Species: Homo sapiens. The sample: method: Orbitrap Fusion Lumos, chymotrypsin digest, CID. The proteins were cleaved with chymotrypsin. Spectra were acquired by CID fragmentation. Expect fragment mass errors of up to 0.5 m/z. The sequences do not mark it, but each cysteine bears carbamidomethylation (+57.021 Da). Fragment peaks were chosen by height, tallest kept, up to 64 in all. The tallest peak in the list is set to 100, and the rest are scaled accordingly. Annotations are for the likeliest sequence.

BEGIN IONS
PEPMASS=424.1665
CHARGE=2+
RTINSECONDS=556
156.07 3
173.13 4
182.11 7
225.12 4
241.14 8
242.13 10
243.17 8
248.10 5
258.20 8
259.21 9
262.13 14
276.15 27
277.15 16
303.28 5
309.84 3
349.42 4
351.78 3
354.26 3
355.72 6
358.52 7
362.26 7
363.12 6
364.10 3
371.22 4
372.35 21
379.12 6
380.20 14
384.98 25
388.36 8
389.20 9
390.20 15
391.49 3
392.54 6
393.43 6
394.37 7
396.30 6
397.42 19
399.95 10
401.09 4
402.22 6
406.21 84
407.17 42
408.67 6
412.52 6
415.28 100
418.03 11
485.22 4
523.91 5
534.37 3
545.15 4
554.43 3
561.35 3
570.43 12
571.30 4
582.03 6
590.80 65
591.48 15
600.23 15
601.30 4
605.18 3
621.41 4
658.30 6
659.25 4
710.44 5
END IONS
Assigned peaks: 415.28: precursor-H2O^2+; 372.35: y3; 600.23: y5; 248.10: b2; 485.22: y4; 601.30: y5 iso1; 225.12: y2-H2O; 354.26: y3-H2O; 605.18: b5; 156.07: y1
Hits:
1. CSDLESH (moderate)
Measured neutral mass: 846.318 Da